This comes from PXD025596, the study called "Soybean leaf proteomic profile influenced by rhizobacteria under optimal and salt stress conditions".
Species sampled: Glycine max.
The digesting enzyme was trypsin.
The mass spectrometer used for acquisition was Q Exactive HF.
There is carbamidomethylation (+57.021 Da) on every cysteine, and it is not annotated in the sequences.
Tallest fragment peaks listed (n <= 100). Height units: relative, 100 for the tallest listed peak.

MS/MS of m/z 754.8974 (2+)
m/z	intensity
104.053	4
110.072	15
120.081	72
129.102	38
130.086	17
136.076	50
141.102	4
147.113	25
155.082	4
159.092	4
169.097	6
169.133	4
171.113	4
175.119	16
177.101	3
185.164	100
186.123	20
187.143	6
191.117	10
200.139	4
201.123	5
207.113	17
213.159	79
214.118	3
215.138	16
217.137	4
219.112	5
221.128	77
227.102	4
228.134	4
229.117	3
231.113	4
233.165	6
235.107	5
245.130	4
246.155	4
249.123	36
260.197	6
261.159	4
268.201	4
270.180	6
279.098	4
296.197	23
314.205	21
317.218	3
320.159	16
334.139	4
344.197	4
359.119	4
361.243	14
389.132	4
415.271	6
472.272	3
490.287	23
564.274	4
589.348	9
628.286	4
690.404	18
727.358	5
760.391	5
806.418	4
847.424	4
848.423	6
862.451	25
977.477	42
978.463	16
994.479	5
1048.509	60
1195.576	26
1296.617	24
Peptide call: VLTFADGDTVETLK - 99%
Molecular formula: C67H109N15O24 | Theoretical neutral mass: 1507.7770 Da | Precursor error: +2.2 ppm | Explained intensity: 75% | Bond coverage: 11 of 13 | Protein match: MLP-like protein 28-like (msg, Q9SMF5) | Species: Glycine max | Order taken from the database: V1-L2, G7-D8
Matched peaks:
120.081: imm F
129.102: y1-H2O
130.086: y1-NH3
147.113: y1
185.164: a2
187.143: internal LT-CO
191.117: internal FA-CO
201.123: internal TV
213.159: b2
215.138: internal LT
219.112: internal FA
221.128: internal TF-CO
229.117: internal VE
231.113: internal TF-H2O
249.123: internal TF
260.197: y2
296.197: b3-H2O
314.205: b3
320.159: internal TFA
334.139: internal FAD
359.119: internal ADGD
361.243: y3
389.132: internal DGDT
472.272: y4-H2O
490.287: y4
589.348: y5
690.404: y6
862.451: y8
977.477: y9
1048.509: y10
1195.576: y11
1296.617: y12